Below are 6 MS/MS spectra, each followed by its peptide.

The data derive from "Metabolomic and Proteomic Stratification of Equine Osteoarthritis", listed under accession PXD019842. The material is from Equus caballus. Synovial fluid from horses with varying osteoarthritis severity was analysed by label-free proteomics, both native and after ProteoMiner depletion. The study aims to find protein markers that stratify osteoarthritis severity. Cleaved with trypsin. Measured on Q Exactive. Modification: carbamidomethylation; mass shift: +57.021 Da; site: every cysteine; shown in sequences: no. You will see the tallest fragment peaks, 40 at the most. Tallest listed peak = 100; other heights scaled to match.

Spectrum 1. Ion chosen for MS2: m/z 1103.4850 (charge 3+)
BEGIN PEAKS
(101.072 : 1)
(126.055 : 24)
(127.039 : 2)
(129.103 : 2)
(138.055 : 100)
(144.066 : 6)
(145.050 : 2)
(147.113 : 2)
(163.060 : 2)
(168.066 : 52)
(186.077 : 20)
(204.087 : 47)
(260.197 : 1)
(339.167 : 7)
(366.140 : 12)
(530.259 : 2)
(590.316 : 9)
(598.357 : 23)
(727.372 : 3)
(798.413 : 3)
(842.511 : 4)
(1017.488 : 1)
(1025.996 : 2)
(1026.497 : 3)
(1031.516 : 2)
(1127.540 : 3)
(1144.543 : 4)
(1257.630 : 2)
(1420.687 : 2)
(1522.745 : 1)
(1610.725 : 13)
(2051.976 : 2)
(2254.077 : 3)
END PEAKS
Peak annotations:
- y1 +K, 147.113
- y6, 590.316
- y7 +H, 727.372
- y8 +A, 798.413
- y11 +CSV, 1144.543
- y12 +I, 1257.630
- y13 +Y, 1420.687
- b5, 530.259
- y1-H2O, 129.103
- HexNAc fragment, 138.055
- HexNAc fragment, 144.066
- HexNAc-2H2O, 168.066
- HexNAc-H2O, 186.077
- HexNAc, 204.087
- HexHexNAc, 366.140
- Y0(2+), 1025.996
- Y1(2+), 1127.540
- Y1, 2254.077
- immonium Q, 101.072
- Y0(2+) iso1, 1026.497
Sequence: SSLN[+1257.4494]QTYICSVAHPASSTK
ID confidence: strong, 90%

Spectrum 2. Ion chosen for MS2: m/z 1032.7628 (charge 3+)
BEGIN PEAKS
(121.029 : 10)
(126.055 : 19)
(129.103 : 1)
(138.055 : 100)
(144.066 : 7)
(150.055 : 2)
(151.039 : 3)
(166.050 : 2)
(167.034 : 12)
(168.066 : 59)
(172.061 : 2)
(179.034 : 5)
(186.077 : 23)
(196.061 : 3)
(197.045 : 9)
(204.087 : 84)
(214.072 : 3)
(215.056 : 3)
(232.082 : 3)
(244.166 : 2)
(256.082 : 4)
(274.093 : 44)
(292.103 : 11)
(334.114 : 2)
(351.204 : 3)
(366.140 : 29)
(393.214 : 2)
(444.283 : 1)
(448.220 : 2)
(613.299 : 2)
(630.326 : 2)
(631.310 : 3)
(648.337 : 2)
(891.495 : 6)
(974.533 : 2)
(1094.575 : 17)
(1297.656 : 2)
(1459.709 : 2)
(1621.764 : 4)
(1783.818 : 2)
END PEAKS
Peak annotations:
- y2 +PK, 244.166
- y4 +SL, 444.283
- b4, 448.220
- b6 +SL, 648.337
- y1-H2O, 129.103
- b6-H2O, 630.326
- b6-NH3, 631.310
- HexNAc fragment, 138.055
- HexNAc fragment, 144.066
- HexNAc-2H2O, 168.066
- HexNAc-H2O, 186.077
- HexNAc, 204.087
- NeuAc-H2O, 274.093
- NeuAc, 292.103
- HexHexNAc, 366.140
- Y0, 891.495
- Y1, 1094.575
- Y2, 1297.656
- Y3, 1459.709
- Y4, 1621.764
- Y5, 1783.818
Sequence: YAN[+2204.7724]VSLPK
ID confidence: strong, 90%

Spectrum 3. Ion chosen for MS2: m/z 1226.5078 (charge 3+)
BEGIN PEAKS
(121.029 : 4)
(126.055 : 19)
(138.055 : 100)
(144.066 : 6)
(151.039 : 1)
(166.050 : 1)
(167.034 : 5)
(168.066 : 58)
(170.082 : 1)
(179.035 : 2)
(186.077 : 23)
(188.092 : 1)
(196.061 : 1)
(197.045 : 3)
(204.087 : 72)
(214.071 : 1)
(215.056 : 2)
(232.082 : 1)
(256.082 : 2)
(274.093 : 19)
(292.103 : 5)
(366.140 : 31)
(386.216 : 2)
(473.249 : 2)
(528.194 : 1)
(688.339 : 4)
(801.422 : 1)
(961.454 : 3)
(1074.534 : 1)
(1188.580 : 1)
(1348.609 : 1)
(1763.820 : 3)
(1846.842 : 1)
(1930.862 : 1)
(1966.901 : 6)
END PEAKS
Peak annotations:
- y4, 386.216
- y5 +S, 473.249
- y8 +GSA, 688.339
- y9 +I, 801.422
- y10 +C, 961.454
- y11 +L, 1074.534
- y12 +N, 1188.580
- y13 +C, 1348.609
- HexNAc fragment, 138.055
- HexNAc fragment, 144.066
- HexNAc-2H2O, 168.066
- HexNAc-H2O, 186.077
- HexNAc, 204.087
- NeuAc-H2O, 274.093
- NeuAc, 292.103
- HexHexNAc, 366.140
- Hex2HexNAc, 528.194
- Y0, 1763.820
- Y1, 1966.901
Sequence: NSTLCNLCIGSASGPGR + an N-glycan of composition HexNAc4Hex5NeuAc1 (+1913.677 Da) (site open)
ID confidence: strong, 90%

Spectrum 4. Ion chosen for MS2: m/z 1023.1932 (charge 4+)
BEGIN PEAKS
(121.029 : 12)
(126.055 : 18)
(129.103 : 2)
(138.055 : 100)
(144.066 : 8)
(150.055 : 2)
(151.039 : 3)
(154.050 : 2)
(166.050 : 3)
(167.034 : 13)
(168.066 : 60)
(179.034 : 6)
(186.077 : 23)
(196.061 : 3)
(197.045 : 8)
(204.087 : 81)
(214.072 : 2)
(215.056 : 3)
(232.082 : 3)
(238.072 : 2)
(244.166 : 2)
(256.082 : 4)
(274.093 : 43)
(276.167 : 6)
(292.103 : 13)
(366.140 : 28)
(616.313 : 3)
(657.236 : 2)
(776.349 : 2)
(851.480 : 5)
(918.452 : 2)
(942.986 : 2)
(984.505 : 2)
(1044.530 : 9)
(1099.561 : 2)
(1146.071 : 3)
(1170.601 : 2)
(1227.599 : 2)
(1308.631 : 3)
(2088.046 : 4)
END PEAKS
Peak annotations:
- y2 +TR, 276.167
- b5, 616.313
- b6 +C, 776.349
- b9 +PLL, 1099.561
- b10 +A, 1170.601
- HexNAc fragment, 138.055
- HexNAc fragment, 144.066
- HexNAc-2H2O, 168.066
- HexNAc-H2O, 186.077
- HexNAc, 204.087
- NeuAc-H2O, 274.093
- NeuAc, 292.103
- HexHexNAc, 366.140
- HexHexNAcNeuAc, 657.236
- Y0(2+), 942.986
- Y1(2+), 1044.530
- Y2(2+), 1146.071
- Y1, 2088.046
Sequence: KVCLDCPLLAPLN[+2204.7724]DTR
ID confidence: strong, 90%

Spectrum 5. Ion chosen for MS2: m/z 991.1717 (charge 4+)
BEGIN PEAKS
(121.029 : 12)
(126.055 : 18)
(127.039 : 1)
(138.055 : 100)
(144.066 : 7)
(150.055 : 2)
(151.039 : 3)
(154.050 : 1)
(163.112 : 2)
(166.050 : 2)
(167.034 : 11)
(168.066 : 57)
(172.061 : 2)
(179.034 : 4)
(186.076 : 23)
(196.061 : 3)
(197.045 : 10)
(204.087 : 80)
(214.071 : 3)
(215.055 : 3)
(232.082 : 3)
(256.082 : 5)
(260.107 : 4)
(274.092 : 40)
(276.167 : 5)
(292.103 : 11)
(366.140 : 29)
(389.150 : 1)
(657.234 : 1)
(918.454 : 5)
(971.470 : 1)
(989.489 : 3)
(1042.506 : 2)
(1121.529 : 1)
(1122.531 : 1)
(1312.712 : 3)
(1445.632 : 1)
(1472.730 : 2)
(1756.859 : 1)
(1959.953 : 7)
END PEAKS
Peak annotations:
- y2 +TR, 276.167
- b2 +VC, 260.107
- b8, 971.470
- b9 +A, 1042.506
- b10-H2O, 1121.529
- HexNAc fragment, 138.055
- HexNAc fragment, 144.066
- HexNAc-2H2O, 168.066
- HexNAc-H2O, 186.076
- HexNAc, 204.087
- NeuAc-H2O, 274.092
- NeuAc, 292.103
- HexHexNAc, 366.140
- HexHexNAcNeuAc, 657.234
- Y0, 1756.859
- Y1, 1959.953
- internal CLD, 389.150
- b10-H2O iso1, 1122.531
Sequence: VCLDCPLLAPLN[+2204.7724]DTR
ID confidence: strong, 90%

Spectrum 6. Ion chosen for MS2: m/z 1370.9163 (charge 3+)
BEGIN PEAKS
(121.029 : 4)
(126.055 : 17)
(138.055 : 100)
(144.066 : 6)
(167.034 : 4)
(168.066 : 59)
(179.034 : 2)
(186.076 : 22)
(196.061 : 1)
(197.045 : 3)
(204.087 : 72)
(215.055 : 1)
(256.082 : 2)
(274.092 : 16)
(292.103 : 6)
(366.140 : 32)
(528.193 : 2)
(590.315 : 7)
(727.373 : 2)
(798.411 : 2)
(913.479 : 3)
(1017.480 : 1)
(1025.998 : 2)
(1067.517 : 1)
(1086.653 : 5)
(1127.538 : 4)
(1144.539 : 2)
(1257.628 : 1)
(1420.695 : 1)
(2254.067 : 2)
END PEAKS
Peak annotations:
- y6, 590.315
- y7 +H, 727.373
- y8 +A, 798.411
- y11 +CSV, 1144.539
- y12 +I, 1257.628
- y13 +Y, 1420.695
- HexNAc fragment, 138.055
- HexNAc fragment, 144.066
- HexNAc-2H2O, 168.066
- HexNAc-H2O, 186.076
- HexNAc, 204.087
- NeuAc-H2O, 274.092
- NeuAc, 292.103
- HexHexNAc, 366.140
- Hex2HexNAc, 528.193
- Y0(2+), 1025.998
- Y1(2+), 1127.538
- Y1, 2254.067
Sequence: SSLNQTYICSVAHPASSTK, glycosylated (about 2060 Da of glycan, composition uncertain)
ID confidence: strong, 90%